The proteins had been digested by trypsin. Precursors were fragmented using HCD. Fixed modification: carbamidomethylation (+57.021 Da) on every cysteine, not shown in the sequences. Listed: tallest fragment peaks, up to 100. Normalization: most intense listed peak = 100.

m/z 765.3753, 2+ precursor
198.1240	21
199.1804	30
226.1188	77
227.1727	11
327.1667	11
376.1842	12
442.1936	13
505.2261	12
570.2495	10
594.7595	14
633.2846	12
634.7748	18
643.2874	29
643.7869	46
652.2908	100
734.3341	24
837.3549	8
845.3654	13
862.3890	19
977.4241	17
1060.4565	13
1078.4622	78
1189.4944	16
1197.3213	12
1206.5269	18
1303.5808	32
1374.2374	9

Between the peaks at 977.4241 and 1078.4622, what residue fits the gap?
Delta = 101.0381; match: threonine (T) (residue mass 101.0477).

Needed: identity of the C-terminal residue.
That is lysine (K).

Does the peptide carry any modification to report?
Negative.

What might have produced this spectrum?
  LLPQTDQTQENDK: 99%

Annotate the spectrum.
y11++ 652.29, y9 1078.46, PQ internal 226.12, y11-NH3++ 643.79, y11 1303.58, a2 199.18, y11-H2O++ 643.29, y6 734.33, PQ-CO internal 198.12, y7 862.39, y10 1206.53, y8 977.42, y10-NH3 1189.49, y10-H2O++ 594.76, y7-NH3 845.37, y9-H2O 1060.46, PQTD internal 442.19, y5 633.28, y3 376.18, y4 505.23, PQT internal 327.17, b2 227.17, PQTDQ internal 570.25